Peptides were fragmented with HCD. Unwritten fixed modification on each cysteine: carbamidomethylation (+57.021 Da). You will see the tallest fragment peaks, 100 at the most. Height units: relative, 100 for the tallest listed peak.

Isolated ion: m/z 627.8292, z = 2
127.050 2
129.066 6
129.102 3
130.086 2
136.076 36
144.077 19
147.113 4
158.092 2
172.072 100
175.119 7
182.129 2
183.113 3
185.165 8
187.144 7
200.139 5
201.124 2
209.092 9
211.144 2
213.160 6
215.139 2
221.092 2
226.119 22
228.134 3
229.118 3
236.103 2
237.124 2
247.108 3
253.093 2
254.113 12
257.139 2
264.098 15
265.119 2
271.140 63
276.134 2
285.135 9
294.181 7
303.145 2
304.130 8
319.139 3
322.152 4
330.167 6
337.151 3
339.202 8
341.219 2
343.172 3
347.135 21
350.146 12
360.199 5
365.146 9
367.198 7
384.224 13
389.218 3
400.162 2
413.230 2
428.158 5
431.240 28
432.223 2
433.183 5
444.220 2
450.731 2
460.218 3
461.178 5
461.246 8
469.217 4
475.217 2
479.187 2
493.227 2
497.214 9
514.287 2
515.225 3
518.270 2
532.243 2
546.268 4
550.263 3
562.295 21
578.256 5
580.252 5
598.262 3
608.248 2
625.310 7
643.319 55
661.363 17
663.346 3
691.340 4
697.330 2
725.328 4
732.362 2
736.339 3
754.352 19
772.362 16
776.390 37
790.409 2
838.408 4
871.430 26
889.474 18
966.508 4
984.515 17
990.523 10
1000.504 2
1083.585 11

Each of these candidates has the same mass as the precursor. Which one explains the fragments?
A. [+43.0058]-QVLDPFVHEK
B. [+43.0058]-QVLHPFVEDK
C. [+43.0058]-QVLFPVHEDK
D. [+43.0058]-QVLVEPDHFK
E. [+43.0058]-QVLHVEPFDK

D. A count of matched b and y ions gives 7 for A, 7 for B, 7 for C, 12 for D and 7 for E.

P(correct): 99%
Marked peaks: 172.072: b1, 271.140: b2, 643.319: y5, 431.240: y3, 871.430: y7, 144.077: a1, 754.352: y6-H2O, 984.515: y8, 772.362: y6, 384.224: b3, 254.113: b2-NH3, 350.146: internal-PDH, 1083.585: y9, 497.214: internal-PDHF, 285.135: internal-HF, 185.165: internal-VL-CO, 294.181: y2, 367.198: b3-NH3, 625.310: y5-H2O, 213.160: internal-VL, 147.113: y1, 546.268: y4, 966.508: y8-H2O, 129.102: y1-H2O, 229.118: internal-VE, 257.139: internal-HF-CO, 253.093: internal-DH, 479.187: internal-EPDH, 400.162: internal-DHF, 130.086: y1-NH3, 201.124: internal-VE-CO, 413.230: y3-H2O